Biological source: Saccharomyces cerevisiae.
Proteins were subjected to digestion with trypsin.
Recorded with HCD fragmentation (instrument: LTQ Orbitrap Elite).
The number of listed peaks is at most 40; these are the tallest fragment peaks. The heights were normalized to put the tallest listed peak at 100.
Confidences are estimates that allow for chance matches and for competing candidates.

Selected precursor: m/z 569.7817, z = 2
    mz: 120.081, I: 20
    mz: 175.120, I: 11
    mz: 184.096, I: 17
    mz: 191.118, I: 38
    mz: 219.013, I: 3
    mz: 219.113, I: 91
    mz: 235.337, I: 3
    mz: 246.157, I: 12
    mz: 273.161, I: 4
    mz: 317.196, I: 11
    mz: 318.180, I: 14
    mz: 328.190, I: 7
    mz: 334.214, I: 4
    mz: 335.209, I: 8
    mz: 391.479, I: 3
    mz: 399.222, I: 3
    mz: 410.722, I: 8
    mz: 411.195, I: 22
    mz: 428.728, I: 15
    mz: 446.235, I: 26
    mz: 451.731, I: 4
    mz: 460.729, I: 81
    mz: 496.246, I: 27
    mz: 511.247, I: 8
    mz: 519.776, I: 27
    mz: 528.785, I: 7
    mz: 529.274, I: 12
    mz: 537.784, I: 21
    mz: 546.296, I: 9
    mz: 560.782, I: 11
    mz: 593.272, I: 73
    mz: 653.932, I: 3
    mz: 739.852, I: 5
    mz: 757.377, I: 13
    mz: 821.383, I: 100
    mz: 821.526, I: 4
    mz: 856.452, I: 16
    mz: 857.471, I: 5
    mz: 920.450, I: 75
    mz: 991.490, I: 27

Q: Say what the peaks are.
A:
mz,ion
175.120,y1
246.157,y2
317.196,y3
446.235,y4
593.272,y5
821.383,y6
411.195,y6++
920.450,y7
460.729,y7++
991.490,y8
496.246,y8++
219.113,b2
318.180,b3
546.296,b4
529.274,y5-CH4SO
856.452,y7-CH4SO
428.728,y7-CH4SO++
191.118,a2
537.784,prec-CH4SO++
560.782,prec-H2O++
328.190,internal VK[+100.0160]
399.222,internal AVK[+100.0160]
120.081,imm(F)

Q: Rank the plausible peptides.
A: FAVK[+100.0160]M[+15.9949]EAAR - near certain

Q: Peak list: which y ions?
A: y1, y2, y3, y4, y5, y6, y7 and y8.

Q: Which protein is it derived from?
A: Flavohemoprotein (YHB1, P39676), residues 222 to 230.